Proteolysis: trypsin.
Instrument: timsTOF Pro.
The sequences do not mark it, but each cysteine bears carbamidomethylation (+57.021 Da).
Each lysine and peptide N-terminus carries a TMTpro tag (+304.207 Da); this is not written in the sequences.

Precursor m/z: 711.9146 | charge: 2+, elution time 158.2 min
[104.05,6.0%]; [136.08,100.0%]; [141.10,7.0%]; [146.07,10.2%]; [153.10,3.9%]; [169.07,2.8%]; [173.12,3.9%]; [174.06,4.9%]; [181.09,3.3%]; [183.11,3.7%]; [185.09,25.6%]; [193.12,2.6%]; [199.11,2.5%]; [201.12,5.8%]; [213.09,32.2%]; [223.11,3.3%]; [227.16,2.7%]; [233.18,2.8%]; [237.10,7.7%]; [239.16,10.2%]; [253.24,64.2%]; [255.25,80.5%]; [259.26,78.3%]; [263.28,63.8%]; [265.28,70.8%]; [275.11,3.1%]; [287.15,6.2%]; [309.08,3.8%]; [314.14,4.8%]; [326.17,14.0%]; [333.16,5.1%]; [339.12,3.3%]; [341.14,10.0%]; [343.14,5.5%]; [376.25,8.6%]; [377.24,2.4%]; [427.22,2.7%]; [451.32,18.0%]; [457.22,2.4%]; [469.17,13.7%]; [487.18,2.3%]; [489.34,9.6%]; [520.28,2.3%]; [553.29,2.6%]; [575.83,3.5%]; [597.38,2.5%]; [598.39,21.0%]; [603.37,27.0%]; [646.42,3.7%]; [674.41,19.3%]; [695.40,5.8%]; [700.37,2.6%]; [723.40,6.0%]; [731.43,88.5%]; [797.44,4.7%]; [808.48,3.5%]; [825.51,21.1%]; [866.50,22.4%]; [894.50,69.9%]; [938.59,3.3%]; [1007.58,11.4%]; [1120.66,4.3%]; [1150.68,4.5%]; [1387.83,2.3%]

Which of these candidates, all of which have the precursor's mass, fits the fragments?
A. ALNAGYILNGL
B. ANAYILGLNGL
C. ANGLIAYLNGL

ALNAGYILNGL, option A. Series b and y, matched ions: 8 for A, 3 for B and 3 for C.

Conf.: near certain
Peak labels: 136.08 is imm(Y), 376.25 is b1, 489.34 is b2, 603.37 is b3, 646.42 is a4, 674.41 is b4, 731.43 is b5, 866.50 is a6, 894.50 is b6, 1007.58 is b7, 1120.66 is b8